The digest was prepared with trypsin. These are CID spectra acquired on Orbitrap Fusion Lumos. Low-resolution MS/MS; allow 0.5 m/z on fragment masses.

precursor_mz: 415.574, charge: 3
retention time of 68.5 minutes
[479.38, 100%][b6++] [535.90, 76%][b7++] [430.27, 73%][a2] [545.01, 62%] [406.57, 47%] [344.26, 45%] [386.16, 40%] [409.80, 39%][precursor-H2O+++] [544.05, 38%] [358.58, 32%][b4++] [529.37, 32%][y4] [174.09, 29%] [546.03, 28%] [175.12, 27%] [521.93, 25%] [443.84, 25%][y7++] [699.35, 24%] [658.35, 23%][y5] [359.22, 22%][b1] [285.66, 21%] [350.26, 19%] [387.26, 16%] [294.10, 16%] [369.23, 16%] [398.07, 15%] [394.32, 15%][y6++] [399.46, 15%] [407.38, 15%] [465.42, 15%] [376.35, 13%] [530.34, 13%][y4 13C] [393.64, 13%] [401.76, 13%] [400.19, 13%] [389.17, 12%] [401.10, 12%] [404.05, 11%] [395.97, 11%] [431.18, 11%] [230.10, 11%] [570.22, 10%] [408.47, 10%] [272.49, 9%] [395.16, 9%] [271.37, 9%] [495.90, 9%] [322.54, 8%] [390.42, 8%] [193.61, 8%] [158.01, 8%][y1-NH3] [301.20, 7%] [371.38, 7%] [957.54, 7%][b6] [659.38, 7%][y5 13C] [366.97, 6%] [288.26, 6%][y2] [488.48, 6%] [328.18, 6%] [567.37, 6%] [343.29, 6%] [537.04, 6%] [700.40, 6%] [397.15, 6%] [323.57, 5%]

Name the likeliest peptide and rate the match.
[TMT6plex]-EVEEQLIR (very high, 99%)

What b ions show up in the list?
b1, b4, b6 and b7.